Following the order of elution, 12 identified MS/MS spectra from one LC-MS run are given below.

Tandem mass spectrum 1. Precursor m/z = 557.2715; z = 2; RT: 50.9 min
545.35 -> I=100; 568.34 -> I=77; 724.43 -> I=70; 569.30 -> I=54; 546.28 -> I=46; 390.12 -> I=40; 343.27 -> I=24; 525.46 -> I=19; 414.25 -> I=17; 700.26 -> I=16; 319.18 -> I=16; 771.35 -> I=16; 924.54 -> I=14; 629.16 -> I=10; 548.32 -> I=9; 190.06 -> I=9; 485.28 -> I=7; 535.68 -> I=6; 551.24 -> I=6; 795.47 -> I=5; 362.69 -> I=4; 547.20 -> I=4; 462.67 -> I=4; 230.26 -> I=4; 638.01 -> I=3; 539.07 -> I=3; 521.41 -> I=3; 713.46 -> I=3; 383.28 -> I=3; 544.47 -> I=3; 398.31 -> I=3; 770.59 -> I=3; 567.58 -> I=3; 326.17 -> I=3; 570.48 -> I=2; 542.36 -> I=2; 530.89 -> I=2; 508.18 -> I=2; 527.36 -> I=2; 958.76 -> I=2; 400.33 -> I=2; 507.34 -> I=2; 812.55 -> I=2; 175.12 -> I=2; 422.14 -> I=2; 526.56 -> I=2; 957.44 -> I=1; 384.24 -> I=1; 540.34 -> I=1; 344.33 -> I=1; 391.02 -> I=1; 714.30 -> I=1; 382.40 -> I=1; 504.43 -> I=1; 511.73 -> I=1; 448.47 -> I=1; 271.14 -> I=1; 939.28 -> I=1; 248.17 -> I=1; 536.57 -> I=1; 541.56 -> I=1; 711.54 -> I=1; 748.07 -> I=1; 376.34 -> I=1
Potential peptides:
1. [Acetyl]-M[Oxidation]EAPAAAAPAR | 0.99
Mods: acetylation on the N-terminus and oxidation on M1
Organism: Paratrimastix pyriformis
Matched peaks: {"b1": 190.06, "b2": 319.18, "y3-NH3": 326.17, "y3": 343.27, "y8²⁺": 362.69, "b3": 390.12, "b3+i": 391.02, "y9²⁺": 398.31, "y4": 414.25, "y10²⁺": 462.67, "y5": 485.28, "p-H2O²⁺": 548.32, "b6": 629.16, "b7": 700.26, "y8": 724.43, "b8": 771.35, "y9": 795.47, "y10": 924.54}

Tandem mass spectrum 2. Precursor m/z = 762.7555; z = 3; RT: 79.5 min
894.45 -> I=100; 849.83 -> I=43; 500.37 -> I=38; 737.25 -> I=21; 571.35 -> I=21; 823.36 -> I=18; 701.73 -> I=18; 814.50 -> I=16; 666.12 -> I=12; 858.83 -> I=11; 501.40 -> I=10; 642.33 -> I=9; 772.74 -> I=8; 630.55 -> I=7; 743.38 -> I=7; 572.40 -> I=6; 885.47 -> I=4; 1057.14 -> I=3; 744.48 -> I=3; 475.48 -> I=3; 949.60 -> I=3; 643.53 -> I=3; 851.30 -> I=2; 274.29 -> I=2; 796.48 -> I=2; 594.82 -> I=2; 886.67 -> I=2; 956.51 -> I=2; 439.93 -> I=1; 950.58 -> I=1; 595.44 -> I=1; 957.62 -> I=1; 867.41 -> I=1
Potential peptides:
1. [TMT6plex]-AHLQQAAPAAAAAAATAAPEVR | 0.99
Mods: a TMT 6/10/11-plex tag on the N-terminus
Organism: Paratrimastix pyriformis
Matched peaks: {"y2": 274.29, "b7²⁺": 475.48, "y4": 500.37, "y4+i": 501.40, "y5": 571.35, "y5+i": 572.40, "b11²⁺": 630.55, "y6": 642.33, "b12²⁺": 666.12, "b13²⁺": 701.73, "b14²⁺": 737.25, "y7": 743.38, "y7+i": 744.48, "b15²⁺": 772.74, "y8": 814.50, "b16²⁺": 823.36, "b17²⁺": 858.83, "y9": 885.47, "y9+i": 886.67, "b18²⁺": 894.45, "b7": 949.60, "b7+i": 950.58, "y10": 956.51, "y10+i": 957.62}

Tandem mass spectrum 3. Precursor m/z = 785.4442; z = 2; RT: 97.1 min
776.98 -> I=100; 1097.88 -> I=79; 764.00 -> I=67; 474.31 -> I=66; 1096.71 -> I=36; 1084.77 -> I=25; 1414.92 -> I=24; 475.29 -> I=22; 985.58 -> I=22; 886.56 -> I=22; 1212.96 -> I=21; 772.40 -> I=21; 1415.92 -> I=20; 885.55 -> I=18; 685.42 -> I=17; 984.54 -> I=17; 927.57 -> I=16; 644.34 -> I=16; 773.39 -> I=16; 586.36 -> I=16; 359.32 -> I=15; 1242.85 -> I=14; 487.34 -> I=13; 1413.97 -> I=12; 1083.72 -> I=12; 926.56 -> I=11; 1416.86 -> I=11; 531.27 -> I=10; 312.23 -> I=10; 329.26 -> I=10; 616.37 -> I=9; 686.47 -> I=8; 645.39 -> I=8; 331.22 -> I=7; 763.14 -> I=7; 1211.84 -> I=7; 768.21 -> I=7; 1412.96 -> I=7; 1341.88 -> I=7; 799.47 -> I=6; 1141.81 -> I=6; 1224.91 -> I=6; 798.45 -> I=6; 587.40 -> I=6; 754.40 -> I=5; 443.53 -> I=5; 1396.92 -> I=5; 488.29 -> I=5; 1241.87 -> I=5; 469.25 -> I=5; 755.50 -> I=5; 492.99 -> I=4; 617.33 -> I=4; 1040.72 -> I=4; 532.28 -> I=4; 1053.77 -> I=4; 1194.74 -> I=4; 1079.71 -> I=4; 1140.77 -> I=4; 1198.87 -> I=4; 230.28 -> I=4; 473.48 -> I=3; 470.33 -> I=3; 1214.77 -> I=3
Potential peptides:
1. [TMT6plex]-EDGIQIVVGTPGR | 0.99
Mods: a TMT 6/10/11-plex tag on the N-terminus
Organism: Paratrimastix pyriformis
Matched peaks: {"y3-NH3": 312.23, "y3": 329.26, "a1": 331.22, "b1": 359.32, "y5-H2O": 469.25, "b2": 474.31, "b2+i": 475.29, "y5": 487.34, "y5+i": 488.29, "b3": 531.27, "b3+i": 532.28, "y6": 586.36, "y6+i": 587.40, "a4": 616.37, "b4": 644.34, "b4+i": 645.39, "y7": 685.42, "y7+i": 686.47, "b5-H2O": 754.40, "b5": 772.40, "y8": 798.45, "b6": 885.55, "y9": 926.56, "b7": 984.54, "y11-NH3": 1079.71, "b8": 1083.72, "y11": 1096.71, "b9": 1140.77, "y12-NH3": 1194.74, "y12": 1211.84, "b10": 1241.87}

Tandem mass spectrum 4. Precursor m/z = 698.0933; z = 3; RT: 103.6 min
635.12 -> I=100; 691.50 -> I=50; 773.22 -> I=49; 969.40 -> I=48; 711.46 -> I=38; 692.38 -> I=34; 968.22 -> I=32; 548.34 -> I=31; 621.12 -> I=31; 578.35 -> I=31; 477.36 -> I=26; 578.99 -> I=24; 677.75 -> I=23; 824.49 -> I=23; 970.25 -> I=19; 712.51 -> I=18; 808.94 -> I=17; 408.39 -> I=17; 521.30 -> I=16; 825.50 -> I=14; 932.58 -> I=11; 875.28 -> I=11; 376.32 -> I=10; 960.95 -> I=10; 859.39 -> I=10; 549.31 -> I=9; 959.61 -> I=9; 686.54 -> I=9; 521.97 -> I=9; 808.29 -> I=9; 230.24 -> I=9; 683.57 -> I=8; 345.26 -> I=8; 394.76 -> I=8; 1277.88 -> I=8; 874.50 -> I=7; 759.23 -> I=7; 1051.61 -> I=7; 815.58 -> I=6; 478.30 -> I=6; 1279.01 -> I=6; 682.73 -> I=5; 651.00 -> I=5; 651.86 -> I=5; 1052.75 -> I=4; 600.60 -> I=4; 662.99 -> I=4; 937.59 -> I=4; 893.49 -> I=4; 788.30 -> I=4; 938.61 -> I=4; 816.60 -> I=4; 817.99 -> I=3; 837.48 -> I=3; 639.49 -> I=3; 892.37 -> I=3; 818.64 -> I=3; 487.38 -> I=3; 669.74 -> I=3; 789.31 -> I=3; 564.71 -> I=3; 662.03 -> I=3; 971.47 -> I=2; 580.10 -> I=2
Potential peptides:
1. [TMT6plex]-DLK[TMT6plex]PENILYATK[TMT6plex] | 0.99
Mods: a TMT 6/10/11-plex tag on the N-terminus, a TMT 6/10/11-plex tag on K3 and a TMT 6/10/11-plex tag on K12
Organism: Paratrimastix pyriformis
Matched peaks: {"b1": 345.26, "y1": 376.32, "b3²⁺": 408.39, "y2": 477.36, "y2+i": 478.30, "b5²⁺": 521.30, "y3": 548.34, "y3+i": 549.31, "b6²⁺": 578.35, "b7²⁺": 635.12, "y9²⁺": 639.49, "b8²⁺": 691.50, "y4": 711.46, "y4+i": 712.51, "b9²⁺": 773.22, "b10²⁺ or y10-H2O²⁺": 808.94, "b3": 815.58, "b3+i": 816.60, "y10²⁺": 817.99, "y5": 824.49, "y5+i": 825.50, "b11²⁺": 859.39, "y11²⁺": 874.50, "y6": 937.59, "y7": 1051.61, "y7+i": 1052.75, "y9": 1277.88, "y9+i": 1279.01}

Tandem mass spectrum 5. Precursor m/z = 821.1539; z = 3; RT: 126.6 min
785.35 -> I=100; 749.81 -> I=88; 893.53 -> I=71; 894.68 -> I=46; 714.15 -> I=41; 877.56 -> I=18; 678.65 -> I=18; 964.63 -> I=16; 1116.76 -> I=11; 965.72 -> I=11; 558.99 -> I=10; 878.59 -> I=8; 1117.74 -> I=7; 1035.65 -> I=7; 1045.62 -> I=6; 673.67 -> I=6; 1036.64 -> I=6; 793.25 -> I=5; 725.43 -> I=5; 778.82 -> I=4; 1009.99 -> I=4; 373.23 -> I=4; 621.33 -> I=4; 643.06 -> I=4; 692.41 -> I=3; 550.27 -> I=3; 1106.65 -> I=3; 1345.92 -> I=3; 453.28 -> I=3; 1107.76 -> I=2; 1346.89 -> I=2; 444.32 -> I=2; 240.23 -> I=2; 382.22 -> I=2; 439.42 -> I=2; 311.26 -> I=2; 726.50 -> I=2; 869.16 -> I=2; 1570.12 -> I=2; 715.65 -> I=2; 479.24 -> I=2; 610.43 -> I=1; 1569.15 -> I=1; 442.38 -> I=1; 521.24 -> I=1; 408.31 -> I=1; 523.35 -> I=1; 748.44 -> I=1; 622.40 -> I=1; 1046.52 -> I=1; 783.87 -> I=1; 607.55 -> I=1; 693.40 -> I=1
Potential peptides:
1. [TMT6plex]-LVPAPAVPAAPAAAAAPAPALAPTR | 0.99
Mods: a TMT 6/10/11-plex tag on the N-terminus
Organism: Paratrimastix pyriformis
Matched peaks: {"y3": 373.23, "b7²⁺": 439.42, "b2": 442.38, "y4": 444.32, "b10²⁺": 558.99, "b4": 610.43, "b12²⁺": 643.06, "y15²⁺": 673.67, "b13²⁺": 678.65, "b14²⁺": 714.15, "y7": 725.43, "y7+i": 726.50, "b15²⁺": 749.81, "b16²⁺": 785.35, "y18²⁺": 793.25, "b7": 877.56, "b7+i": 878.59, "y9": 893.53, "y9+i": 894.68, "y10": 964.63, "y10+i": 965.72, "y11": 1035.65, "y11+i": 1036.64, "b9": 1045.62, "b9+i": 1046.52, "y12": 1106.65, "y12+i": 1107.76, "b10": 1116.76, "b10+i": 1117.74, "y15": 1345.92, "y15+i": 1346.89}

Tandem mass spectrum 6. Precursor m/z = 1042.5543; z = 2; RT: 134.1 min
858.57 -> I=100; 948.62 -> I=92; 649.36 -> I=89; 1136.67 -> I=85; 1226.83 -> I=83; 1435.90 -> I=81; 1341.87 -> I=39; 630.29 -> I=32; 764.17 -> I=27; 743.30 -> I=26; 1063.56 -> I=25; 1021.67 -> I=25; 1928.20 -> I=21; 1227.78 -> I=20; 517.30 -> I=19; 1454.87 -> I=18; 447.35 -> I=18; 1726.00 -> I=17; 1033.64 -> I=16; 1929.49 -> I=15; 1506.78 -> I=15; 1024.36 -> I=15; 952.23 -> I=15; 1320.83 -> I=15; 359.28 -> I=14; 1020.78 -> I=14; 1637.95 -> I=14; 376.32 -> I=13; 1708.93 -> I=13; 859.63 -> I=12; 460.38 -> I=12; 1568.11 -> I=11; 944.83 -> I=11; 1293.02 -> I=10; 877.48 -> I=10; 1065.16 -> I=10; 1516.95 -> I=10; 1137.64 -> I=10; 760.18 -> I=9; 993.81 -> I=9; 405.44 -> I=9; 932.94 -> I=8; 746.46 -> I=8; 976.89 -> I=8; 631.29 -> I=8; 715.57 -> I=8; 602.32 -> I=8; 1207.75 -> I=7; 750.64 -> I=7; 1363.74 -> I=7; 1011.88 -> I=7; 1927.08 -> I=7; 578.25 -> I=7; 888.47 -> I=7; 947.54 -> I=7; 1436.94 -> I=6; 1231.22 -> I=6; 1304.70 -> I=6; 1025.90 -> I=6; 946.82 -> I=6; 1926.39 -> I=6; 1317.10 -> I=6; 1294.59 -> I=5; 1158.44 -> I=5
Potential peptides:
1. [TMT6plex]-ETGLLDYDAIDAMAK[TMT6plex] | 0.99
Mods: a TMT 6/10/11-plex tag on the N-terminus and a TMT 6/10/11-plex tag on K15
Organism: Paratrimastix pyriformis
Matched peaks: {"b1": 359.28, "y1": 376.32, "y2": 447.35, "b2": 460.38, "b3": 517.30, "y3": 578.25, "a4": 602.32, "b4": 630.29, "b4+i": 631.29, "y4": 649.36, "a5": 715.57, "b5": 743.30, "y5-H2O": 746.46, "b6": 858.57, "b6+i": 859.63, "y6": 877.48, "y7": 948.62, "b7": 1021.67, "p-H2O²⁺": 1033.64, "y8": 1063.56, "b8": 1136.67, "b8+i": 1137.64, "b9": 1207.75, "y9": 1226.83, "y9+i": 1227.78, "b10": 1320.83, "y10": 1341.87, "b11": 1435.90, "y11": 1454.87, "b12": 1506.78, "y12": 1568.11, "b13": 1637.95, "b14": 1708.93, "y14": 1726.00}

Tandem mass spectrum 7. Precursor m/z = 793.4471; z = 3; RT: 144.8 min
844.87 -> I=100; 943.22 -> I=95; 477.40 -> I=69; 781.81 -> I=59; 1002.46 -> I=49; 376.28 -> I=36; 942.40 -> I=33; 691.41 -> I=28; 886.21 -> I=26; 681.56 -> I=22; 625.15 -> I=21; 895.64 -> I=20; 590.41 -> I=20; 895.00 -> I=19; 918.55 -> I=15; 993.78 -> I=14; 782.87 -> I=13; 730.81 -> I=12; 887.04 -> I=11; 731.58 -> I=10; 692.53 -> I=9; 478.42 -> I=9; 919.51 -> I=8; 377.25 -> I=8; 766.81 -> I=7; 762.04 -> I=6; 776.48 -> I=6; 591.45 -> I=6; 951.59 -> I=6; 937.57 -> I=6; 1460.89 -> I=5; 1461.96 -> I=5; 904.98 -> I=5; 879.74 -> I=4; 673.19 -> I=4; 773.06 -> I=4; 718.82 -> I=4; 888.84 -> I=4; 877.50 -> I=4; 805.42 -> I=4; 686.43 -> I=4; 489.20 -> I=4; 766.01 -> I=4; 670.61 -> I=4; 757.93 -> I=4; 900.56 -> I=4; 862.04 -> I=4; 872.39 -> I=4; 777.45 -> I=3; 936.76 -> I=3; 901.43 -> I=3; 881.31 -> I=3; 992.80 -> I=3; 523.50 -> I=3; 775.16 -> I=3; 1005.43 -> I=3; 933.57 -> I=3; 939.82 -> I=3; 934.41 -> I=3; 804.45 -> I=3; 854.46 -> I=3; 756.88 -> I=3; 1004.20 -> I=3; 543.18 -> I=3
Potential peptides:
1. [TMT6plex]-EEAM[Oxidation]VLSNELVNLTITK[TMT6plex] | 0.99
Mods: a TMT 6/10/11-plex tag on the N-terminus, oxidation on M4 and a TMT 6/10/11-plex tag on K17
Organism: Paratrimastix pyriformis
Matched peaks: {"y1": 376.28, "y1+i": 377.25, "y2": 477.40, "y2+i": 478.42, "y3": 590.41, "y3+i": 591.45, "b9²⁺": 625.15, "b10²⁺": 681.56, "y4": 691.41, "y4+i": 692.53, "b11²⁺ or y11²⁺": 730.81, "y5": 804.45, "b5": 805.42, "b13²⁺": 844.87, "b14-H2O²⁺": 886.21, "b14²⁺": 895.00, "y6": 918.55, "y6+i": 919.51, "b15-H2O²⁺": 942.40, "b15²⁺": 951.59, "b16²⁺": 1002.46, "b7": 1005.43}

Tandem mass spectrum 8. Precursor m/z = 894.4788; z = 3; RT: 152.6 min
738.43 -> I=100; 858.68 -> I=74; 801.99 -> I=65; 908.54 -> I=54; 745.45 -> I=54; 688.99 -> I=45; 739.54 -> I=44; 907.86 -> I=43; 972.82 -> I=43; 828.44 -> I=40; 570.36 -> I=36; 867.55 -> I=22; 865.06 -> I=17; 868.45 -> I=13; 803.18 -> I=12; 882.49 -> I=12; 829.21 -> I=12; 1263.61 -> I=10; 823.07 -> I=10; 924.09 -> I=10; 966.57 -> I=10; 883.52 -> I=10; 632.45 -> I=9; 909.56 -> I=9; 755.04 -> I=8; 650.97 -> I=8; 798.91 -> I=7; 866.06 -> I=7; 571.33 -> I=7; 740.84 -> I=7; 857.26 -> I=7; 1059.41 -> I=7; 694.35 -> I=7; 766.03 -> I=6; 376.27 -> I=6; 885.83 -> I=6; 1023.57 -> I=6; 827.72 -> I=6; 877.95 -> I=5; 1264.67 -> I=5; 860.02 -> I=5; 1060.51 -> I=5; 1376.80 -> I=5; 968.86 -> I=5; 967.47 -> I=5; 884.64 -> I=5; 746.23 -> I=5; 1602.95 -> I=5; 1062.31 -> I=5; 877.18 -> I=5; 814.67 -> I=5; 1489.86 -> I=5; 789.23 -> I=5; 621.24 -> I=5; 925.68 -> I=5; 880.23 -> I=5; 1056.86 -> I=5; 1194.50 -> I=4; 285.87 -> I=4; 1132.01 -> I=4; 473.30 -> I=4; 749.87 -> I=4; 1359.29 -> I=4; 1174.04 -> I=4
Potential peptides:
1. [TMT6plex]-TVDDEDDDEILLLVEPAPPK[TMT6plex] | 0.99
Mods: a TMT 6/10/11-plex tag on the N-terminus and a TMT 6/10/11-plex tag on K20
Organism: Paratrimastix pyriformis
Matched peaks: {"y3²⁺": 285.87, "y1": 376.27, "y2": 473.30, "y3": 570.36, "y3+i": 571.33, "b9²⁺ or a4": 632.45, "b10²⁺": 688.99, "y5": 738.43, "y5+i": 739.54, "b11²⁺": 745.45, "b5": 789.23, "b12²⁺": 801.99, "y13-H2O²⁺": 823.07, "b13²⁺": 858.68, "y6": 867.55, "y6+i": 868.45, "b14²⁺": 907.86, "y7": 966.57, "y7+i": 967.47, "b15²⁺": 972.82, "b9": 1263.61, "b9+i": 1264.67}

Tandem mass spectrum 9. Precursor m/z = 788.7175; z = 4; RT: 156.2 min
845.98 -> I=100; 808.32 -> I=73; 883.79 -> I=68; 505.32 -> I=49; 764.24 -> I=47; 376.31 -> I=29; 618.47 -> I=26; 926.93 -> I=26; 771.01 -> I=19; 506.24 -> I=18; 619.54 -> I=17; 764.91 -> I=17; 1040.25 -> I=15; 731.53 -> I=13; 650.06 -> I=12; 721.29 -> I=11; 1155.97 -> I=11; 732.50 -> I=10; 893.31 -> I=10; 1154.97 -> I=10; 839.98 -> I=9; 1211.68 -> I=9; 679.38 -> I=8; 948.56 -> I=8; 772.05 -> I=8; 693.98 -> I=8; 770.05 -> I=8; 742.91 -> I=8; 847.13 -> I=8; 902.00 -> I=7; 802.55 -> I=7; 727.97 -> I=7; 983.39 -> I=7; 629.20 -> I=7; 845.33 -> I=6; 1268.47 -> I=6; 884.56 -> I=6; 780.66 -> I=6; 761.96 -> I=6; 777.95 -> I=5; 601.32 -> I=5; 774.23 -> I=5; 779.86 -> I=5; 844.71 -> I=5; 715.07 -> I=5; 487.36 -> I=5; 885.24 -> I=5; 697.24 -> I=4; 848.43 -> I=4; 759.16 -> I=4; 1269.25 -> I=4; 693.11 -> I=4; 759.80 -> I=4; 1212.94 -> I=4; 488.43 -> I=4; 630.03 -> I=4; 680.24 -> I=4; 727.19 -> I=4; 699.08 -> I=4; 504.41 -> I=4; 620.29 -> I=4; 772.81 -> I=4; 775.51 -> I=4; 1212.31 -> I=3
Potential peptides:
1. [TMT6plex]-K[TMT6plex]TALITGITGQDGSYLTELLLEK[TMT6plex] | 0.99
Mods: a TMT 6/10/11-plex tag on the N-terminus, a TMT 6/10/11-plex tag on K1 and a TMT 6/10/11-plex tag on K23
Organism: Paratrimastix pyriformis
Matched peaks: {"y1": 376.31, "y2": 505.32, "y2+i": 506.24, "y3": 618.47, "b9²⁺": 679.38, "y4": 731.53, "y15²⁺": 948.56, "b18²⁺": 1154.97, "b19²⁺": 1211.68}

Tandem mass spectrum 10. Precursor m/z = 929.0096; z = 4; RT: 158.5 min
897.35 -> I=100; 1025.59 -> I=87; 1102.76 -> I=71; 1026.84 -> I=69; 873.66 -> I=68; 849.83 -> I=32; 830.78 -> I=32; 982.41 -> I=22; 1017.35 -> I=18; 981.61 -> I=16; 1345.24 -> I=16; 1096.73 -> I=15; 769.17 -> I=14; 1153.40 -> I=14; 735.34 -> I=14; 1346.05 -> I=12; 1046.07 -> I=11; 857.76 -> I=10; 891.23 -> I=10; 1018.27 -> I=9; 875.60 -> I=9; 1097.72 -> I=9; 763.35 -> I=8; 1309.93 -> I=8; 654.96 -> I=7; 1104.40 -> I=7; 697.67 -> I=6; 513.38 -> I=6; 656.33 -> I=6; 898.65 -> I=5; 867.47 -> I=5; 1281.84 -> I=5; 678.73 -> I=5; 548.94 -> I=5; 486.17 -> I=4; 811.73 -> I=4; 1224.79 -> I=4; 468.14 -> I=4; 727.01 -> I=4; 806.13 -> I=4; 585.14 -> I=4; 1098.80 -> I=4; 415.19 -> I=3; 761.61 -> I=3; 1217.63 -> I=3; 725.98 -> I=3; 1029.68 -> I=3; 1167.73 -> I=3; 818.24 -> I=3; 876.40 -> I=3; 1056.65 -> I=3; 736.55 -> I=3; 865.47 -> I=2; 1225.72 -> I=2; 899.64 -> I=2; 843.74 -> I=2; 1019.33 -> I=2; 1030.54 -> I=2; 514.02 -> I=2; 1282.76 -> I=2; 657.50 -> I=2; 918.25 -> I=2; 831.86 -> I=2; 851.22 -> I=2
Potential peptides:
1. [TMT6plex]-MLYGDANK[TMT6plex]VALDIVAGLTQGGAAPAPAAAAATER | 0.90
Mods: a TMT 6/10/11-plex tag on the N-terminus and a TMT 6/10/11-plex tag on K8
Organism: Paratrimastix pyriformis
Matched peaks: {"y12²⁺": 548.94, "b10²⁺": 761.61, "y9": 857.76, "b12²⁺": 875.60, "b14²⁺": 981.61, "b15²⁺": 1017.35, "y11": 1025.59, "b16²⁺": 1046.07, "y12": 1096.73, "y12+i": 1097.72, "y13": 1167.73, "y14": 1224.79, "y14+i": 1225.72, "y15": 1281.84, "y15+i": 1282.76, "b23²⁺": 1345.24}

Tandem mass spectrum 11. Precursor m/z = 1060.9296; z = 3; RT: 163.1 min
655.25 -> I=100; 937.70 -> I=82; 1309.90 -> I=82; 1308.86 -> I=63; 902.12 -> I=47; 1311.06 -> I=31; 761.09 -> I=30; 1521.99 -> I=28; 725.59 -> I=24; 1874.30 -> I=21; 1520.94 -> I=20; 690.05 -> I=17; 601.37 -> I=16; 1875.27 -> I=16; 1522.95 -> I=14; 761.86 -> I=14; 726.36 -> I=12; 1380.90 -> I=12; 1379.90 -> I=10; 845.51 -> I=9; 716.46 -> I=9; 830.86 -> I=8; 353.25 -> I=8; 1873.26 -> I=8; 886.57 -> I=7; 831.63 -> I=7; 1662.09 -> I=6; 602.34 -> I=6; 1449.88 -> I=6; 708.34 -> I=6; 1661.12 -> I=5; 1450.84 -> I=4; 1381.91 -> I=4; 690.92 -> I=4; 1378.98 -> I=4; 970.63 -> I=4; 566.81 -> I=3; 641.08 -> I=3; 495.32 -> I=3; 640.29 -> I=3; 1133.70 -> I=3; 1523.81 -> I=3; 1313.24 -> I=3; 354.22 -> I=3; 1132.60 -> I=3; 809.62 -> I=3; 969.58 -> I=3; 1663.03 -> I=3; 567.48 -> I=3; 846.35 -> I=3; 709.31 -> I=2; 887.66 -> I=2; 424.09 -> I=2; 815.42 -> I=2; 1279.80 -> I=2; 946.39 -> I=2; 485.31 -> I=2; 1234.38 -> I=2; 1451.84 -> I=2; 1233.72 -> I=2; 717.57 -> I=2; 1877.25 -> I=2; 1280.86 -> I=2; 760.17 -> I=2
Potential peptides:
1. [TMT6plex]-LIGDNNLYFVAAPALAPPEVAVDPQK[TMT6plex] | 0.90
Mods: a TMT 6/10/11-plex tag on the N-terminus and a TMT 6/10/11-plex tag on K26
Organism: Paratrimastix pyriformis
Matched peaks: {"y3": 601.37, "y3+i": 602.34, "y10²⁺": 655.25, "b10²⁺": 690.05, "y4": 716.46, "y4+i": 717.57, "b5-NH3 or b11²⁺": 725.59, "b12²⁺": 761.09, "b13²⁺": 809.62, "y6": 886.57, "y6+i": 887.66, "b7": 969.58, "b8": 1132.60, "b9": 1279.80, "b9+i": 1280.86, "y10": 1308.86, "b10": 1378.98, "y11": 1379.90, "b11": 1449.88, "b11+i": 1450.84, "b12": 1520.94, "y14": 1661.12, "y14+i": 1662.09, "b16": 1873.26}

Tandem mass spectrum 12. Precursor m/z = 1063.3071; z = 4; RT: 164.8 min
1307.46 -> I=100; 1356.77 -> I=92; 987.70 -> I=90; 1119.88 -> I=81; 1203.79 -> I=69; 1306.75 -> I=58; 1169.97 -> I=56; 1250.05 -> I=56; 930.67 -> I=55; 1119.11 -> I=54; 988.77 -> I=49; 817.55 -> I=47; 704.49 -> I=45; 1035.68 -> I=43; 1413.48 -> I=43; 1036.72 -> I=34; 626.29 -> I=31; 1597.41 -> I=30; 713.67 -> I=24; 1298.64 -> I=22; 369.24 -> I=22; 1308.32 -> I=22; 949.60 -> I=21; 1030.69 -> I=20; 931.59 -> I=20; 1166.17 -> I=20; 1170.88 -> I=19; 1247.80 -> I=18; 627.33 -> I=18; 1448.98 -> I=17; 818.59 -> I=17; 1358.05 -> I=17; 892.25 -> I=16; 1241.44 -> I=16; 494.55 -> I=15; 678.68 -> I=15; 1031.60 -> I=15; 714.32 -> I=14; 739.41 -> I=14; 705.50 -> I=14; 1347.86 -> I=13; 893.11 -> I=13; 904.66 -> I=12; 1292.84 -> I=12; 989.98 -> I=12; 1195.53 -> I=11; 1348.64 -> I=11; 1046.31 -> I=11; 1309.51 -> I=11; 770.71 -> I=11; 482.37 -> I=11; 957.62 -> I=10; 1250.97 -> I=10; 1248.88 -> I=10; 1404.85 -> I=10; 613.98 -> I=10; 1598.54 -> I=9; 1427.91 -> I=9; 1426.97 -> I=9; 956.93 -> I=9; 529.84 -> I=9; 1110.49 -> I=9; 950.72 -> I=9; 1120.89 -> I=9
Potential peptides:
1. [TMT6plex]-IFVDILGAPAEALVNC[Carbamidomethyl]TPLEDFGGHHPDPNLTYAK[TMT6plex] | 0.90
Mods: a TMT 6/10/11-plex tag on the N-terminus, carbamidomethylation on C16 and a TMT 6/10/11-plex tag on K35
Organism: Paratrimastix pyriformis
Matched peaks: {"b7²⁺": 494.55, "b10²⁺": 613.98, "b4": 704.49, "b4+i": 705.50, "y17³⁺ or b12²⁺": 714.32, "b13²⁺": 770.71, "b5": 817.55, "b5+i": 818.59, "y14²⁺": 892.25, "y22³⁺": 904.66, "b6": 930.67, "b6+i": 931.59, "y15²⁺": 949.60, "b7": 987.70, "b7+i": 988.77, "a8": 1030.69, "y7": 1035.68, "y7+i": 1036.72, "y18²⁺": 1119.11, "y19²⁺": 1169.97, "y9": 1247.80, "y9+i": 1248.88, "y20²⁺": 1250.05, "y21²⁺": 1306.75, "b12": 1426.97, "b12+i": 1427.91}

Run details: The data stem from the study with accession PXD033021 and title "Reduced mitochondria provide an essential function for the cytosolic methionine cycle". The sample was sourced from Paratrimastix pyriformis. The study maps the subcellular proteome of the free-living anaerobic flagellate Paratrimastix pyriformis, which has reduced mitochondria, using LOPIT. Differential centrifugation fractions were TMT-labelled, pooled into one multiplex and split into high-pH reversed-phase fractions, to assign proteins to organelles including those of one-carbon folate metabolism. Recorded for this sample: material: cells; tmt channels: differential centrifugation subcellular fractions (LOPIT). Proteins were digested with trypsin. Measured on Orbitrap Fusion (CID). Fragments were measured at unit resolution, so match them within 0.5 m/z.